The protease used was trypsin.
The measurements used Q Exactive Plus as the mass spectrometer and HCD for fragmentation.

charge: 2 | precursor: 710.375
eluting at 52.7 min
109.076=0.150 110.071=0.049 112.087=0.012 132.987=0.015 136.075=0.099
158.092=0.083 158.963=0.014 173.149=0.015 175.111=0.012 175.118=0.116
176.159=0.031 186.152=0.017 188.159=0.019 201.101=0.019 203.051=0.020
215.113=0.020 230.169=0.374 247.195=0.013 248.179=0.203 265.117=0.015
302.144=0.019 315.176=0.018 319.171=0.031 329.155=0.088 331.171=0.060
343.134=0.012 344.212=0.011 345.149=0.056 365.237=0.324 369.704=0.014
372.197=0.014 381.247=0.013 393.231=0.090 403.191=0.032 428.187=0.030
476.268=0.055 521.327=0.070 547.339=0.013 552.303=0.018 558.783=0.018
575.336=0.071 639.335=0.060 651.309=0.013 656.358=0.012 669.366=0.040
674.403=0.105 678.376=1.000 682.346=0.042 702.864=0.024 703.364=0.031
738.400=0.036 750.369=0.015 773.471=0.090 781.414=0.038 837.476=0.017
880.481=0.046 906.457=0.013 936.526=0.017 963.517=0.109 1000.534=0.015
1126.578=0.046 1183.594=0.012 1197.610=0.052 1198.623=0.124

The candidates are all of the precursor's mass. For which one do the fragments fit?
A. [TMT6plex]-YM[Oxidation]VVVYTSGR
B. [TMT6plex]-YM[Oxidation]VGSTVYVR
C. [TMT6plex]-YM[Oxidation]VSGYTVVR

A
Matches (b and y ions) = 10 for A, 5 for B and 5 for C.

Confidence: 99%
Peak annotations:
* 175.12 = y1
* 319.17 = y3
* 682.35 = y6
* 781.41 = y7
* 880.48 = y8
* 393.23 = b1
* 639.34 = b3
* 738.40 = b4
* 837.48 = b5
* 1000.53 = b6
* 158.09 = y1-NH3
* 215.11 = y2-NH3
* 302.14 = y3-NH3
* 403.19 = y4-NH3
* 963.52 = y9-CH4SO
* 476.27 = b2-CH4SO
* 575.34 = b3-CH4SO
* 674.40 = b4-CH4SO
* 773.47 = b5-CH4SO
* 365.24 = a1
* 678.38 = precursor-CH4SO++
* 112.09 = Imm-R-NH3
* 136.08 = Imm-Y
* 230.17 = intact tag